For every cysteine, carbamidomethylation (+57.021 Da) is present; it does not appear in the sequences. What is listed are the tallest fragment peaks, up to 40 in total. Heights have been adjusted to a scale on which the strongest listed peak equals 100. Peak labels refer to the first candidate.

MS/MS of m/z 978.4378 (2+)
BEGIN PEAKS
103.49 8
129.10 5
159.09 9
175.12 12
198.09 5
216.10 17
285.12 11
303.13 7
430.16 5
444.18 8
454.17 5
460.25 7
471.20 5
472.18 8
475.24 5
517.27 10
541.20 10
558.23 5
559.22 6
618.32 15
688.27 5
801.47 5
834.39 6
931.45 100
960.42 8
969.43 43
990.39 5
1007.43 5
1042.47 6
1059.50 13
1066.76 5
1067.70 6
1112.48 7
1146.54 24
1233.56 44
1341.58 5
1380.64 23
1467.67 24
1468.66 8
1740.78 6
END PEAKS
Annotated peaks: 159.09 [imm. W] | 175.12 [y1] | 198.09 [b2-H2O] | 216.10 [b2] | 285.12 [b3-H2O] | 303.13 [b3] | 460.25 [y4] | 471.20 [b4-H2O] | 472.18 [b4-NH3] | 517.27 [y5] | 558.23 [b5-H2O] | 559.22 [b5-NH3] | 618.32 [y6] | 834.39 [y8] | 931.45 [y9] | 969.43 [parent-H2O²⁺] | 1007.43 [b9-H2O] | 1042.47 [y10-NH3] | 1059.50 [y10] | 1146.54 [y11] | 1233.56 [y12] | 1380.64 [y13] | 1467.67 [y14] | 1740.78 [y16]
Rank 1: QSSWSFSSQPSETGPTSR
Conf.: 99%
PTMs: none; Molecular formula: C82H122N24O32; Calculated mass: 1954.8657 Da; Intensity explained: 81%; Bond coverage: 13 of 17; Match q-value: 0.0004; Order not shown by the fragments: Q1-S2, S11-E12, P15-S17

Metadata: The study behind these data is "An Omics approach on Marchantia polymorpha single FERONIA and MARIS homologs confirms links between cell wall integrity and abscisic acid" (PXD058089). The sample was prepared from Marchantia polymorpha. Enzyme used for proteolysis: trypsin. Acquisition: HCD on Q Exactive Plus.